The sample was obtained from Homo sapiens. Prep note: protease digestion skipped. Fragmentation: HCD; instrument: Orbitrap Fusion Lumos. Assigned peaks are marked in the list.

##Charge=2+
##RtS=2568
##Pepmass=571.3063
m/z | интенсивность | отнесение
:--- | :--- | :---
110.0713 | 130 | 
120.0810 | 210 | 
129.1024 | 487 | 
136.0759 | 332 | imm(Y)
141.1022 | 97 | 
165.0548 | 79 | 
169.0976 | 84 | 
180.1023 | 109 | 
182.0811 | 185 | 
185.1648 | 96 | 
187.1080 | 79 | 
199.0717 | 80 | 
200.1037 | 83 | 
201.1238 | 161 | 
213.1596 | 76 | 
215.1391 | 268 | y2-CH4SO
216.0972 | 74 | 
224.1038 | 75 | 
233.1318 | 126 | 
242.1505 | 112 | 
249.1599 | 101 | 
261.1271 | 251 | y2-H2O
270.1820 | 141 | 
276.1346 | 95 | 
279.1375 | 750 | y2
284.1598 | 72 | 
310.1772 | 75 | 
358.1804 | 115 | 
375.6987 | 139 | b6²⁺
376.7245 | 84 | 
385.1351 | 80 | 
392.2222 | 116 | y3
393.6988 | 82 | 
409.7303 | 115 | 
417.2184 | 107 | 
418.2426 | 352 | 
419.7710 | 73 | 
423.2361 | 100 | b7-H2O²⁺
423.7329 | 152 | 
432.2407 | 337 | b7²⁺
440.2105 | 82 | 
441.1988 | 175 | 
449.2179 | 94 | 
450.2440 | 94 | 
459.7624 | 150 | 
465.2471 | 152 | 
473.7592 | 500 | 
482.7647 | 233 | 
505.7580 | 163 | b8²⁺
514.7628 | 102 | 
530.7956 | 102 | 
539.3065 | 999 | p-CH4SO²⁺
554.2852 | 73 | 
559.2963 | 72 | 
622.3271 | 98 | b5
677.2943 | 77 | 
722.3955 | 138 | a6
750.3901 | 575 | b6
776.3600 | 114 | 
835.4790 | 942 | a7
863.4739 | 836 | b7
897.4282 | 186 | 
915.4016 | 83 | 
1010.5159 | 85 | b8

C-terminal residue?
Leucine or isoleucine, i.e. L/I.

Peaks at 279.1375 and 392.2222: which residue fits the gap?
Here the gap is 113.0847, a match for leucine or isoleucine (L/I) with its residue mass of 113.0841.

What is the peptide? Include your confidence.
RKYSSQIM(+15.99)L
Assignment confidence: 99%